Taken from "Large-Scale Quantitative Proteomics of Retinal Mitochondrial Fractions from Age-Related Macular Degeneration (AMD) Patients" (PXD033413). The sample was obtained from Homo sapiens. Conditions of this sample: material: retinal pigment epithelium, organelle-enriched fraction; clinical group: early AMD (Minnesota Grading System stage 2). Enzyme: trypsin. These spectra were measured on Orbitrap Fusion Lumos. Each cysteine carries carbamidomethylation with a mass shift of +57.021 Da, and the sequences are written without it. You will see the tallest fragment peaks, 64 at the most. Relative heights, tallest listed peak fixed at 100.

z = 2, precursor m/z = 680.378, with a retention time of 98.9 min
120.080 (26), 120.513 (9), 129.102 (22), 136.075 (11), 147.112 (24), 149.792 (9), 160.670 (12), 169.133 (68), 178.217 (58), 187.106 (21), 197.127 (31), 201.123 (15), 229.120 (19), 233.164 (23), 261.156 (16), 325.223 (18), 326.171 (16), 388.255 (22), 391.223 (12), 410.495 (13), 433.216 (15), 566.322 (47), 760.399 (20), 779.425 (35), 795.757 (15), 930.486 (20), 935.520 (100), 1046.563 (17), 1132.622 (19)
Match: IDPVGVDYILQK
Posterior probability: 99%
PTMs: none | Molecular formula: C63H102N14O19 | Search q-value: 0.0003 | Source protein: Bridge-like lipid transfer protein family member 1 (BLTP1, Q2LD37) | Residues: 4943-4954 | Residues the ladder does not order: I1-D2, G5-V6, D7-I9, L10-Q11
Peak annotations: y1+ at 147.112, y3+ at 388.255, y6+ at 779.425, y8+ at 935.520, y10++ at 566.322, b2+ at 229.120, b3+ at 326.171, y1-H2O+ at 129.102, a2+ at 201.123, Y immonium at 136.075